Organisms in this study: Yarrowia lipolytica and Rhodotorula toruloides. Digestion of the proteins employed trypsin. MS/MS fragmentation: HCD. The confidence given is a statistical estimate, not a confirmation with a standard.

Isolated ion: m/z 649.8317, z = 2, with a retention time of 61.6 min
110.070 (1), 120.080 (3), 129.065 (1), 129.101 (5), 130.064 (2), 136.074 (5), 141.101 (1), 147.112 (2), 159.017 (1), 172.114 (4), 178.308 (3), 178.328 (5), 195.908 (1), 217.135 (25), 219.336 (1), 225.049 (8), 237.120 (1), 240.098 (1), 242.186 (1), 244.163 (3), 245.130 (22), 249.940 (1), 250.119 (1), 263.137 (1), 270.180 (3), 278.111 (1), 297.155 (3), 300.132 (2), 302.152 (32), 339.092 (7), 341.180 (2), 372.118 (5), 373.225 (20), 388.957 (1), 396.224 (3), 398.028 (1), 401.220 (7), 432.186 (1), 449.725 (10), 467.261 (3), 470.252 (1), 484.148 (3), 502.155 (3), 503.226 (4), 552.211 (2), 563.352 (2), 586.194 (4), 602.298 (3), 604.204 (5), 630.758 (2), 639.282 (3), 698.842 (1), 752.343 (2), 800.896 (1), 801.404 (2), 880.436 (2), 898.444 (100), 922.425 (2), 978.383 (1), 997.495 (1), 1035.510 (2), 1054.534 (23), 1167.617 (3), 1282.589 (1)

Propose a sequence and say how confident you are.
MLGVPAQVAGC[+125.0477]K - 99%

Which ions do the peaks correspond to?
898.444 y8, 302.152 b3, 217.135 a2, 1054.534 y10, 245.130 b2, 373.225 a4, 449.725 y8++, 401.220 b4, 129.101 y1-H2O, 503.226 y4, 602.298 y5, 297.155 PAQ internal, 467.261 PAQVA internal, 1167.617 y11, 396.224 VPAQ internal, 270.180 LGV internal, 147.112 y1, 432.186 y3, 129.065 AG internal

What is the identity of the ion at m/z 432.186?
The peak at m/z 432.186 comes from y3, that is, the last 3 residues (GCK), charge 1+.

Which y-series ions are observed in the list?
y1, y3, y4, y5, y8, y10 and y11.

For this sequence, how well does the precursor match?
m/z (calc) = 649.8334; error = -2.6 ppm.